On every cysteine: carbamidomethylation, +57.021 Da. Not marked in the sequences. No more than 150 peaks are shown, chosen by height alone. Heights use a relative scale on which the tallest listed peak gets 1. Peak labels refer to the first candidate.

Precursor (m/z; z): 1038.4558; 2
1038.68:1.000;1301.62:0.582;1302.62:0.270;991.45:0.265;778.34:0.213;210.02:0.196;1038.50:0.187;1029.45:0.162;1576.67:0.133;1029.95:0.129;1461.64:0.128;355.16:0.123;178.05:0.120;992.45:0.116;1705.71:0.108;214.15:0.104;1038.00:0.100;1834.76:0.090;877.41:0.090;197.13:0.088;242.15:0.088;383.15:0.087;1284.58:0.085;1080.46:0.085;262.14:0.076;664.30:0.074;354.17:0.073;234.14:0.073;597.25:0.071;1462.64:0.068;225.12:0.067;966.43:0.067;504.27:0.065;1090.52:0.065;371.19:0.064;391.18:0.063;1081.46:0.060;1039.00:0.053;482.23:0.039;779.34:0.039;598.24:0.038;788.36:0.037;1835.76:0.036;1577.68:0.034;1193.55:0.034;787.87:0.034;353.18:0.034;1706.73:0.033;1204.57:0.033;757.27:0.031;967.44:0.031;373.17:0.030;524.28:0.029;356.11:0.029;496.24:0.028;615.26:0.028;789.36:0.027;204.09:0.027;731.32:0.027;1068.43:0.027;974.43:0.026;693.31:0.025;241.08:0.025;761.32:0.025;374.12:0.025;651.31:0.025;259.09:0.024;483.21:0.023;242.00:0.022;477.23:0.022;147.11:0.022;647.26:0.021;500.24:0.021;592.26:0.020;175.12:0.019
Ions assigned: 147.11 [y1 +K]; 262.14 [y2 +D]; 391.18 [y3 +E]; 504.27 [y4 +L]; 664.30 [y5 +C]; 778.34 [y6 +N]; 877.41 [y7 +V]; 991.45 [y8 +N]; 496.24 [y8²⁺]; 1090.52 [y9 +V]; 1204.57 [y10 +N]; 1301.62 [y11 +P]; 651.31 [y11²⁺]; 1461.64 [y12 +C]; 731.32 [y12²⁺]; 1576.67 [y13 +D]; 1705.71 [y14 +E]; 1834.76 [y15 +E]; 974.43 [y16²⁺ +L]; 242.15 [b2 +QL]; 371.19 [b3 +E]; 500.24 [b4 +E]; 615.26 [b5 +D]; 373.17 [y3-H2O]; 761.32 [y6-NH3]; 1284.58 [y11-NH3]; 225.12 [b2-NH3]; 353.18 [b3-H2O]; 354.17 [b3-NH3]; 482.23 [b4-H2O]; 483.21 [b4-NH3]; 597.25 [b5-H2O]; 598.24 [b5-NH3]; 757.27 [b6-H2O]; 1068.43 [b9-NH3]; 214.15 [a2]; 1029.45 [precursor-H2O²⁺]; 241.08 [int(EE-H2O)]; 259.09 [int(EE)]; 356.11 [int(EED-H2O)]; 374.12 [int(EED)]; 524.28 [int(PNVNV)]; 779.34 [y6 isotope]; 992.45 [y8 isotope]; 1029.95 [precursor-H2O²⁺ isotope]; 1302.62 [y11 isotope]; 1462.64 [y12 isotope]; 1577.68 [y13 isotope]; 1706.73 [y14 isotope]; 1835.76 [y15 isotope]
Proposed sequence: QLEEDCPNVNVNCLEDK
Conf.: 0.99
Modified residues: only the fixed ones
Monoisotopic mass: 2074.8936 Da
Error: +1.7 ppm
Intensity explained: 61%
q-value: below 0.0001
From protein: Drosophila dodeca-satellite protein 1 (Dp1, Q9U982)
Organism: Drosophila melanogaster
Measured neutral mass: 2074.897 Da
Order taken from the database: none

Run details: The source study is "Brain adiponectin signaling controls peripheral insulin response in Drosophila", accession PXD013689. The sample originates from Drosophila melanogaster. Anti-Myc µMACS immunoprecipitation from whole larval lysate, SDS elution, trypsin digestion, nanoLC-MS/MS on EASY-nLC 1000 with Q Exactive Plus; Mascot/Proline identification, spectral-count quantification with an edgeR negative-binomial test. Sample details: material: whole larvae lysate; extract: anti-Myc immunoprecipitation. Proteins were cut into peptides with trypsin.